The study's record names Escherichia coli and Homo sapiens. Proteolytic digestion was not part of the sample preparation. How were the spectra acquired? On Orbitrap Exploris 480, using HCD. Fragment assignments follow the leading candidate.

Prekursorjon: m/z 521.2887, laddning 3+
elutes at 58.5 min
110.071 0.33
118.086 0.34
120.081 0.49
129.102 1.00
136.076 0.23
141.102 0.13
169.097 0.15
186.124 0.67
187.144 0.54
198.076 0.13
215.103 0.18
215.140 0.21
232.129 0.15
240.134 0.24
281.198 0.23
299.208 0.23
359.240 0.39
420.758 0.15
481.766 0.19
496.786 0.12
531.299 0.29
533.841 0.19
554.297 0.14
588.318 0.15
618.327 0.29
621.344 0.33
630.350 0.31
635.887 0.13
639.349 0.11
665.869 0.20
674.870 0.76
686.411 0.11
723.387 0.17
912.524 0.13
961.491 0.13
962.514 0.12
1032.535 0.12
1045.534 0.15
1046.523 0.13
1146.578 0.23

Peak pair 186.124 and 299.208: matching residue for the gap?
For a gap of 113.084, the match is leucine or isoleucine (L/I), with residue mass 113.084.

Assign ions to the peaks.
[(118.086, "y_1"), (232.129, "y_2"), (186.124, "b_2"), (299.208, "b_3"), (588.318, "b_6"), (481.766, "b_9^2"), (531.299, "b_10^2"), (630.350, "b_12^2"), (665.869, "b_13^2"), (215.103, "y_2-17"), (169.097, "b_2-17"), (281.198, "b_3-18"), (141.102, "b_3-18^2"), (621.344, "b_12-18^2"), (187.144, "LT-28 internal"), (215.140, "LT internal"), (120.081, "imm F")]

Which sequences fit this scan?
1. GKLTGMAFRVPTANV, probability 99%

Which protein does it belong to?
Glyceraldehyde-3-phosphate dehydrogenase (GAPDH, P04406, Homo sapiens), residues 226 to 240.